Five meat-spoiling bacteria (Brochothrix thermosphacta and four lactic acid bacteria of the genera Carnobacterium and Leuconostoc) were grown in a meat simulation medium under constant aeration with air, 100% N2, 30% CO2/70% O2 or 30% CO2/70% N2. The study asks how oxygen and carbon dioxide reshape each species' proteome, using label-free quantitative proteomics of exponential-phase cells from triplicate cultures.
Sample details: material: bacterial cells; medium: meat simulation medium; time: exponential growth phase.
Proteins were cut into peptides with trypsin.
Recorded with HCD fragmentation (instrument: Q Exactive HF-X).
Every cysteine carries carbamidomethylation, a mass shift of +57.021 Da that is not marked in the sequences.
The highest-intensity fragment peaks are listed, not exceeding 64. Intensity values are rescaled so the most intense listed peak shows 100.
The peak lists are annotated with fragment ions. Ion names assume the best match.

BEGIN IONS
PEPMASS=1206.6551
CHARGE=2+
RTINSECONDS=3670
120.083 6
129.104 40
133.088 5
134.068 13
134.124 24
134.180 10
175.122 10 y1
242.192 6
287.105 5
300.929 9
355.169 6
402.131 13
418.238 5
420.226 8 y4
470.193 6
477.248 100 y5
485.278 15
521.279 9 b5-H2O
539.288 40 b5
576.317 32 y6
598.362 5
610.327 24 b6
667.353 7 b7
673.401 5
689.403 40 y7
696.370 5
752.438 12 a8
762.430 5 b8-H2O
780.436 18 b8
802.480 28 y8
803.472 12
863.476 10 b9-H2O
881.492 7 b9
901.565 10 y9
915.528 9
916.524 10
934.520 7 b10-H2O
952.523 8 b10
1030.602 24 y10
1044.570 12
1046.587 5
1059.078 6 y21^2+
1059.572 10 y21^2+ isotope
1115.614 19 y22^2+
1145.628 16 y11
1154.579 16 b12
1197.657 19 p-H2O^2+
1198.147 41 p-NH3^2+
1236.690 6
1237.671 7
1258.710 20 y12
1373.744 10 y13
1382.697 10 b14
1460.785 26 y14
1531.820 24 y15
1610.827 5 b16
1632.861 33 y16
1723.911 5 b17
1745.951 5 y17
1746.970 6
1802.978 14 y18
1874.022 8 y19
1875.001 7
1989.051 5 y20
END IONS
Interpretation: [Gln->pyro-Glu]-QALKDAGLTASDIDEVILVGGSTR [0.99]
Calculated mass: 2411.2544 Da; Explained intensity: 73%; From protein: Chaperone protein DnaK (dnaK, A0AAW9JWT8); Protein's organism: Carnobacterium maltaromaticum; Measured neutral mass: 2411.296 Da; Residues the ladder does not order: Q1-A2, G21-T23